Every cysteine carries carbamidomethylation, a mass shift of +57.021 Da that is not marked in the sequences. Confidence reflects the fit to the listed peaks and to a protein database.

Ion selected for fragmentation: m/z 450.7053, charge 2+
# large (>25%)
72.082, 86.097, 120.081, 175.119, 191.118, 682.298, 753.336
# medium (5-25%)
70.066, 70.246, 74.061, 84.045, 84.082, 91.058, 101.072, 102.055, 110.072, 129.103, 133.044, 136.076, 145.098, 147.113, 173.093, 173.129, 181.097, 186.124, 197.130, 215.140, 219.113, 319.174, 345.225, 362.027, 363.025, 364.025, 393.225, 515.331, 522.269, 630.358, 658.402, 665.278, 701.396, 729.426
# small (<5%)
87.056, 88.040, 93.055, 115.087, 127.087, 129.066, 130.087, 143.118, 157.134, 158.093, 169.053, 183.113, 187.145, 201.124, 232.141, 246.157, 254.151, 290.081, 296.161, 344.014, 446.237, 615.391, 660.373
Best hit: FACEFAR
Confidence: 0.99
PTMs: only the fixed ones; Formula: C40H57N11O11S; Theoretical neutral mass: 899.3960 Da; Error: +0.1 ppm; Matched intensity: 41%; Bonds covered: 6 of 6; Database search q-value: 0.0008
Fragment annotation: 120.081 immonium F | 682.298 y5 | 191.118 a2 | 175.119 y1 | 753.336 y6 | 522.269 y4 | 84.045 immonium E-H2O | 393.225 y3 | 133.044 immonium C(cam) | 219.113 b2 | 102.055 immonium E | 665.278 y5-NH3 | 158.093 y1-NH3 | 246.157 y2

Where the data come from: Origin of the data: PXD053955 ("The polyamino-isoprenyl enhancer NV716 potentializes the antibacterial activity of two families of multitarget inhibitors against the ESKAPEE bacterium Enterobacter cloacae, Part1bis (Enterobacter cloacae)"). Organism(s): Enterobacter cloacae. Conditions of this sample: strain: ATCC 23355; material: cell lysate; extract: streptavidin enrichment of click-labelled proteins. Enzyme used for proteolysis: trypsin. Mass spectrometer: Q Exactive Plus. Multiply charged fragments may be listed at their singly charged m/z, since the data were charge-deconvoluted.